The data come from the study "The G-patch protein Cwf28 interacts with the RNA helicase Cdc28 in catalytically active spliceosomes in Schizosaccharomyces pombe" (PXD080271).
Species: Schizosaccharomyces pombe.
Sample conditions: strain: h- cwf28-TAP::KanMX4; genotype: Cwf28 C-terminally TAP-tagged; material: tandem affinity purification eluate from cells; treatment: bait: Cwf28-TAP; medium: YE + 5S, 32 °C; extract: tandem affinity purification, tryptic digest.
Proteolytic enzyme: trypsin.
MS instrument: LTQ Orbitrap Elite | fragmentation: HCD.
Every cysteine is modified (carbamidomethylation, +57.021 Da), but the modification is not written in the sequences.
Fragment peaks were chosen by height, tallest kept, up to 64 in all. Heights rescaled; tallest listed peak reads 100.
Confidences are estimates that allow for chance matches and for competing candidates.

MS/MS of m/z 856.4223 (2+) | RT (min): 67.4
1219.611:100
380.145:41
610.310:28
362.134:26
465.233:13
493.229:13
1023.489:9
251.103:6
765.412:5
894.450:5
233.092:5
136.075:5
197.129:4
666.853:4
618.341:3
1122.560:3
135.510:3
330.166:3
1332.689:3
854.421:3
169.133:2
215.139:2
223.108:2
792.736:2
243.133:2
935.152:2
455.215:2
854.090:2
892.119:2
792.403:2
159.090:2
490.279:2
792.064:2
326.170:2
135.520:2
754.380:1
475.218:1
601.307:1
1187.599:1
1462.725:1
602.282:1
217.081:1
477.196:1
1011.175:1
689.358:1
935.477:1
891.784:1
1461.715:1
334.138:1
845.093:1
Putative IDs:
* YSEIPVEEFGAAMLR | confident, 99%
Molecular formula: C77H118N18O24S | Monoisotopic mass: 1710.8287 Da | Share of listed intensity explained: 91% | Bonds covered: 9 of 14 | From protein: Pre-mRNA-splicing factor cwf28 (cwf28, O43031) | Protein positions: 188-202 | Taxon: Schizosaccharomyces pombe | Specificity: one end was not made by the enzyme | Residues the ladder does not order: Y1-S2, G10-A11, A12-R15
Fragment ions: 136.08 -> imm Y; 169.13 -> int(PV-CO); 197.13 -> int(PV); 215.14 -> int(EI-CO); 217.08 -> int(SE); 223.11 -> a2; 233.09 -> b2-H2O; 243.13 -> int(EI); 251.10 -> b2; 326.17 -> int(PVE); 330.17 -> int(SEI); 334.14 -> int(EFG); 362.13 -> b3-H2O; 380.15 -> b3; 455.22 -> int(PVEE); 465.23 -> a4; 475.22 -> b4-H2O; 490.28 -> y4; 493.23 -> b4; 601.31 -> y6-NH3; 602.28 -> int(PVEEF); 610.31 -> y11++; 618.34 -> y6; 666.85 -> y12++; 765.41 -> y7; 894.45 -> y8; 1023.49 -> y9; 1122.56 -> y10; 1219.61 -> y11; 1332.69 -> y12